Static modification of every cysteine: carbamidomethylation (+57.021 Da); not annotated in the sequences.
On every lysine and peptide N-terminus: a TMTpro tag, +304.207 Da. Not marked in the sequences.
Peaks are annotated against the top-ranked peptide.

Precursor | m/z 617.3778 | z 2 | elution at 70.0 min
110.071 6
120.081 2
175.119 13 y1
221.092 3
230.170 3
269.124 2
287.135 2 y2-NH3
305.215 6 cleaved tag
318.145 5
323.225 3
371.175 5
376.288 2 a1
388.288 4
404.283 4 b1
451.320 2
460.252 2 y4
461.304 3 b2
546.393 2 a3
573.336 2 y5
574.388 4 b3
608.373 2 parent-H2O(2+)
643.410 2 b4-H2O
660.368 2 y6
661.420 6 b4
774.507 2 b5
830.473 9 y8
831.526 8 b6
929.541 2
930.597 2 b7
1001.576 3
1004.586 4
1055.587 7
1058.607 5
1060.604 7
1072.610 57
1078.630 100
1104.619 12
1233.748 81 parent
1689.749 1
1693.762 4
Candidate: VGLSIGVER, confident
Modified residues: only the fixed ones
Theoretical neutral mass: 1232.7413 Da
Error: -0.2 ppm
Intensity explained: 40%
Measured neutral mass: 1232.741 Da
Specificity: one end was not made by the enzyme
Residues whose order the peaks leave open: none

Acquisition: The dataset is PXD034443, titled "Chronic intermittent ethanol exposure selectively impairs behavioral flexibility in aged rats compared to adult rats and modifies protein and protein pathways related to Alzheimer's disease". The sample is from Rattus norvegicus. Sample conditions: material: hippocampus; time: young adult (8 weeks old at start); tmt mix: ethanol gavage and water gavage rats; fraction: 7. Digestion protease: trypsin. Instrument = Q Exactive HF.